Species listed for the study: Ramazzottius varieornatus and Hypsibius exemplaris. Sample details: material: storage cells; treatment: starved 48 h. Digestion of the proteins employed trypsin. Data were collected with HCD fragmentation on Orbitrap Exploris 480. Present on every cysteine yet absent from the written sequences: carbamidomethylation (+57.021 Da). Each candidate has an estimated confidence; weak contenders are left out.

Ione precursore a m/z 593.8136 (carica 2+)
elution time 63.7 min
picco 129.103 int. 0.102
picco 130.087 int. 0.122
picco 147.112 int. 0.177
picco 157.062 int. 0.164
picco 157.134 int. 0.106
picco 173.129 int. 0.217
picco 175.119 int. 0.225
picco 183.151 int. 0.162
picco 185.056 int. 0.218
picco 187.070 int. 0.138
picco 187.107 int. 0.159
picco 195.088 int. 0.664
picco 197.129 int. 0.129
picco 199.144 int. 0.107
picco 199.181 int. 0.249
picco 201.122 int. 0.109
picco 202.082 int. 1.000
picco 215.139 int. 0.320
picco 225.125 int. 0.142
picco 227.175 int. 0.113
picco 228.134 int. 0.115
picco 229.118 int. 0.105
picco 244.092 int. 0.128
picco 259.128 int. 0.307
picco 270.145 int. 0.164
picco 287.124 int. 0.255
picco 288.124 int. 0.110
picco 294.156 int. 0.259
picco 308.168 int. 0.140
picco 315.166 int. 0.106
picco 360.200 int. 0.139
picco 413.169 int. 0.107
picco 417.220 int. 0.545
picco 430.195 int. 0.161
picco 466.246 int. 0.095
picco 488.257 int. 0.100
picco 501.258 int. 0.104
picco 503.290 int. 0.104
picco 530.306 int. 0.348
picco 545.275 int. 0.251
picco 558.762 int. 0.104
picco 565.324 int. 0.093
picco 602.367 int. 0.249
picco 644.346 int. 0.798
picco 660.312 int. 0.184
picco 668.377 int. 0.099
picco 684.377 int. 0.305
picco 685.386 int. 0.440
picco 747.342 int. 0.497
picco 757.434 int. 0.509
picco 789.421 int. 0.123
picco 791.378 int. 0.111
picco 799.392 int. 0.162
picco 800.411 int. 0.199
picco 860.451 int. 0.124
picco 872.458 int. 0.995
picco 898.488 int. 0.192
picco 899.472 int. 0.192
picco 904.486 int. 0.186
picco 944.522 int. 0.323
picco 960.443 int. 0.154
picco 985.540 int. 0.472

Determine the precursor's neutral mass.
Evaluating 2 × (m/z − 1.00728) gives 1185.613 Da.

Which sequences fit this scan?
SNLDLNLGGGAR (high)

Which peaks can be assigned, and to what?
175.119 = y1 | 360.200 = y4 | 417.220 = y5 | 530.306 = y6 | 644.346 = y7 | 757.434 = y8 | 872.458 = y9 | 985.540 = y10 | 202.082 = b2 | 315.166 = b3 | 430.195 = b4 | 185.056 = b2-NH3 | 413.169 = b4-NH3 | 228.134 = internal LGG

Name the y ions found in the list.
y1, y4, y5, y6, y7, y8, y9 and y10.

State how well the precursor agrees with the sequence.
The calculated m/z equals 593.8124; accordingly, the error equals +2.1 ppm.

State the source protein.
Cytosolic-abundant heat soluble protein 3 (CAHS3, J7M3T1, Ramazzottius varieornatus), residues 124 to 135.